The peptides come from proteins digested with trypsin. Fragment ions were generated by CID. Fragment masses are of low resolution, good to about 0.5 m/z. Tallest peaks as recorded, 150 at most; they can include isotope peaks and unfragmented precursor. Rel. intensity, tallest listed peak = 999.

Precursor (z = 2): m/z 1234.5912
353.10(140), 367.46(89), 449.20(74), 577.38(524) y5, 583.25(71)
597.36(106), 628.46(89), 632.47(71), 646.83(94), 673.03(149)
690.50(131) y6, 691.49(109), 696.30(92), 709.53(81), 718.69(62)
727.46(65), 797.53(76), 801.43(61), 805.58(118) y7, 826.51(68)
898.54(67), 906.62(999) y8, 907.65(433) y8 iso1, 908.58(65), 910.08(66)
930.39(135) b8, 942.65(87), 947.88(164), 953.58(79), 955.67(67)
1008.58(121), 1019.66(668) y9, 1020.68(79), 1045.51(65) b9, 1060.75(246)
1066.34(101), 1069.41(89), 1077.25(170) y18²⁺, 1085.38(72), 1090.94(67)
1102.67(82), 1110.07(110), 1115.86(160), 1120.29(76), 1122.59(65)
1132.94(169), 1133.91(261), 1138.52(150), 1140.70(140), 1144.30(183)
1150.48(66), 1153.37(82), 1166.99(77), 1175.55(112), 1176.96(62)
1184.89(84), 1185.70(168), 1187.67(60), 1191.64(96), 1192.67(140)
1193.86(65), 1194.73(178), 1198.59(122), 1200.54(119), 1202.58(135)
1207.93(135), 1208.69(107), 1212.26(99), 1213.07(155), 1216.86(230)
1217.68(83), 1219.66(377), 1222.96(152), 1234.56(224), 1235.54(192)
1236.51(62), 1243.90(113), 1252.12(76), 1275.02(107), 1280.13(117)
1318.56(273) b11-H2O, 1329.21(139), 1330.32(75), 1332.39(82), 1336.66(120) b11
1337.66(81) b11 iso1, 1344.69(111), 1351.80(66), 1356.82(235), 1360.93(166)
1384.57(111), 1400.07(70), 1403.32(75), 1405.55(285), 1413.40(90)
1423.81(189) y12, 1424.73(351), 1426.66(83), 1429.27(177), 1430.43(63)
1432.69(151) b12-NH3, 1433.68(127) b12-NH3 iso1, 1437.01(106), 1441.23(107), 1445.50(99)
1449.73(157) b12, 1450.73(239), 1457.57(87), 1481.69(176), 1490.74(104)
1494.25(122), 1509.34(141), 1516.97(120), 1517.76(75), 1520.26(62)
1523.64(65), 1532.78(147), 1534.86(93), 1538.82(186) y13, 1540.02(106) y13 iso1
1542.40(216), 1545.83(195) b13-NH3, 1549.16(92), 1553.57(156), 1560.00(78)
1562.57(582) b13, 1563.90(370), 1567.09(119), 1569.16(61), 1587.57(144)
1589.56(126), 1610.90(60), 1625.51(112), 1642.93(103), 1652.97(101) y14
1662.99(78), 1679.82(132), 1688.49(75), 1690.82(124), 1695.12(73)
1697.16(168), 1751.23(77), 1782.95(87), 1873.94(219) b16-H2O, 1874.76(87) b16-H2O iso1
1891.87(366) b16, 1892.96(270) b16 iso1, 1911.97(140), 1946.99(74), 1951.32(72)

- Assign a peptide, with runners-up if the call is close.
  TDVIEEENDYQLITDLPGFEK, probability 99%

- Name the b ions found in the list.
  b8, b9, b11, b12, b13 and b16.